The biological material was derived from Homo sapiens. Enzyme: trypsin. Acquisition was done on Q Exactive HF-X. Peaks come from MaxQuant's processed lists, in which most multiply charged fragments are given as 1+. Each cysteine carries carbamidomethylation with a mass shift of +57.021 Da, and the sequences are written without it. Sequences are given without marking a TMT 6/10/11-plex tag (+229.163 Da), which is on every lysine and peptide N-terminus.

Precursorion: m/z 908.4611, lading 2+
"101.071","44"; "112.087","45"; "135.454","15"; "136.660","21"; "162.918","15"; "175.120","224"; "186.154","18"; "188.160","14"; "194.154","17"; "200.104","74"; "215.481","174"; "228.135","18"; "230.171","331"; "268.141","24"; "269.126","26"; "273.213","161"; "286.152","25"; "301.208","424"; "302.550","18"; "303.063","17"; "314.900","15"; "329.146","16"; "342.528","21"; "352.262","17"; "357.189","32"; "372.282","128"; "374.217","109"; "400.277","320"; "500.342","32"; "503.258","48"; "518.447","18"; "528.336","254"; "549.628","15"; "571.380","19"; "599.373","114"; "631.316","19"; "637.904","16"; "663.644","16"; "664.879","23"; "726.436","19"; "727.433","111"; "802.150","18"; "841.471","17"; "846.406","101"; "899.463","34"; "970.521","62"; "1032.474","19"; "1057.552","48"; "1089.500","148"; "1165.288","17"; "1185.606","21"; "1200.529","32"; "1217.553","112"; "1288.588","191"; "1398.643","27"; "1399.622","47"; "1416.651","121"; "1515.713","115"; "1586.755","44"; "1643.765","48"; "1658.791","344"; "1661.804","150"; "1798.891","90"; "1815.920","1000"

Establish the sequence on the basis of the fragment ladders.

The precursor's neutral mass is 1814.908 Da, given m/z 908.4611 and charge 2+.

y ladder, starting at 19.018 for water plus a proton, read from the C-terminus:
y1 175.120: +156.102 = R
y3 374.217: +199.097 = a gap that could be A + Q
y4 503.258: +129.041 = E
y5 631.316: +128.058 = Q
y7 846.406: +215.090 = a gap that could be N + T, or Q + S
y(n) 1032.474: +186.068 = a gap that could be W, or A + D, or E + G
y(n) 1089.500: +57.026 = G
y(n) 1217.553: +128.053 = Q
y(n) 1288.588: +71.035 = A
y(n) 1416.651: +128.063 = Q
y(n) 1515.713: +99.062 = V
From the end of the y ladder to the whole peptide (MH+): 300.20 = A with the terminal +229.16

b fragments, read from the N-terminus, starting with one proton (1.007):
b1 301.208: +300.201 = A with the terminal +229.16
b2 400.277: +99.069 = V
b3 528.336: +128.059 = Q
b4 599.373: +71.037 = A
b5 727.433: +128.060 = Q
b(n) 841.471: +114.038 = a mass that would fit N, or G + G
b(n) 970.521: +129.050 = E
b(n) 1057.552: +87.031 = S
b(n) 1185.606: +128.054 = Q

Given the precursor mass, the b ion at 841.471 and the y ion at 1032.474 break bonds that are 57.02 apart: G

From these steps alone: AVQAQGGESQQE<gap 199.097>R.

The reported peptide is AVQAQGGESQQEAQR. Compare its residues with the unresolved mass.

Gap 199.097 -> AQ (199.096)
The peptide's calculated mass is 1814.907 Da.

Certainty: confident
Fragment matches:
m/z 101.071: Imm-Q
m/z 112.087: Imm-R-17
m/z 175.120: y1
m/z 200.104: internal QA
m/z 228.135: internal VQ
m/z 230.171: whole tag
m/z 273.213: a1
m/z 286.152: y2-17
m/z 301.208: b1
m/z 329.146: internal QEA
m/z 357.189: y3-17
m/z 372.282: a2
m/z 374.217: y3
m/z 400.277: b2
m/z 500.342: a3
m/z 503.258: y4
m/z 528.336: b3
m/z 571.380: a4
m/z 599.373: b4
m/z 631.316: y5
m/z 727.433: b5
m/z 841.471: b7
m/z 846.406: y7
m/z 899.463: prec-18^2+
m/z 970.521: b8
m/z 1032.474: y9
m/z 1057.552: b9
m/z 1089.500: y10
m/z 1185.606: b10
m/z 1200.529: y11-17
m/z 1217.553: y11
m/z 1288.588: y12
m/z 1398.643: y13-18
m/z 1399.622: y13-17
m/z 1416.651: y13
m/z 1515.713: y14
m/z 1815.920: prec